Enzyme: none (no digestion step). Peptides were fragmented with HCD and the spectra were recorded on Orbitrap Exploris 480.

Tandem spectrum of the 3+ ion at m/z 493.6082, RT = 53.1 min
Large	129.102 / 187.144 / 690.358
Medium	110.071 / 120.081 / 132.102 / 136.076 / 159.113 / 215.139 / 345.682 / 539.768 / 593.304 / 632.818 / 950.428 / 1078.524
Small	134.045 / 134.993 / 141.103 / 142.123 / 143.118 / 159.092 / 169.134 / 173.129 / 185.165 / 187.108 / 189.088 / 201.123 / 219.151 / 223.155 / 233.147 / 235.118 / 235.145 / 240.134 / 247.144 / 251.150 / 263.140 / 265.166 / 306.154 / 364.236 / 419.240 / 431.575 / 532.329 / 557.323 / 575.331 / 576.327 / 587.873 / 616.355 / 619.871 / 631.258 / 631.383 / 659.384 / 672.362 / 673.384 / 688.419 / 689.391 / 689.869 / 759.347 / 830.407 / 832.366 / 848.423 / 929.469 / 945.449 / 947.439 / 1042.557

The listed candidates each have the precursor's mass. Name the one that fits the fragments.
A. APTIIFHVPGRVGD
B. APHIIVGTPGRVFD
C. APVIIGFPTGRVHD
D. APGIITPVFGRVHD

Answer: B (APHIIVGTPGRVFD).

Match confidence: firm
Identified fragments:
134.05	y1
593.30	y5
690.36	y6
345.68	y6 2+
848.42	y8
306.15	b3
419.24	b4
532.33	b5
631.38	b6
688.42	b7
673.38	b13 2+
830.41	y8-H2O
929.47	y9-H2O
1042.56	y10-H2O
141.10	a2
364.24	internal HII
557.32	internal PGRVF
110.07	Imm-H
120.08	Imm-F